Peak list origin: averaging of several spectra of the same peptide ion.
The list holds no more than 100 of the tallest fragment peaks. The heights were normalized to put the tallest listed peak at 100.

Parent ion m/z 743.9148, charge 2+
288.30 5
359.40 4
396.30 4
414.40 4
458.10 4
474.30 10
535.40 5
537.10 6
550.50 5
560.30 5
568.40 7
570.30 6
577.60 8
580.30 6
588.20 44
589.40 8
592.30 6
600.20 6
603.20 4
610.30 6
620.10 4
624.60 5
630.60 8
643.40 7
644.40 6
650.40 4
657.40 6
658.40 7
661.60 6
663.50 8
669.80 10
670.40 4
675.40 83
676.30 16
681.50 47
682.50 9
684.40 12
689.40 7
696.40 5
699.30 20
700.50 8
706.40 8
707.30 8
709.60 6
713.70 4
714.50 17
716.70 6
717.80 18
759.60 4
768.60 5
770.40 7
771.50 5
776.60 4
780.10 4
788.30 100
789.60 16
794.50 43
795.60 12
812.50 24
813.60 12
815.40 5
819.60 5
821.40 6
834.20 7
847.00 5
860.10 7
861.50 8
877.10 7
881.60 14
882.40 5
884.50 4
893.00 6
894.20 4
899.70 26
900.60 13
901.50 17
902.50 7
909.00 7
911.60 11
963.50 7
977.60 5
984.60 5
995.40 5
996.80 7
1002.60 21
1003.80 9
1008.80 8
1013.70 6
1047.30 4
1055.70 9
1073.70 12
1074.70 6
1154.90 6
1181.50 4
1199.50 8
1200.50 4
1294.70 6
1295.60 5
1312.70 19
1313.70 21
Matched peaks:
m/z 288.30: y2
m/z 359.40: y3
m/z 474.30: y4
m/z 588.20: y5
m/z 675.40: y6
m/z 788.30: y7
m/z 901.50: y8
m/z 1002.60: y9
m/z 1073.70: y10
m/z 699.30: b8
m/z 812.50: b9
m/z 1013.70: b11
m/z 1312.70: b14
m/z 570.30: y5-H2O
m/z 658.40: y6-NH3
m/z 770.40: y7-H2O
m/z 884.50: y8-NH3
m/z 984.60: y9-H2O
m/z 396.30: b5-H2O
m/z 568.40: b7-H2O
m/z 681.50: b8-H2O
m/z 794.50: b9-H2O
m/z 881.60: b10-H2O
m/z 1294.70: b14-H2O
m/z 676.30: y6 iso1
m/z 682.50: b8-H2O iso1
m/z 795.60: b9-H2O iso1
m/z 813.60: b9 iso1
m/z 882.40: b10-H2O iso1
m/z 902.50: y8 iso1
m/z 1074.70: y10 iso1
First choice: GASVVATILSNDALR (confidence 0.99)
PTMs: none
Matched intensity: 54%
Protein: Aspartate aminotransferase (aspC, P00509)
Stretches of unproven order: G1-V5

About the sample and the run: The sample analysed here came from Escherichia coli. Dissociation method: CID. Fragment tolerance: 0.5 m/z.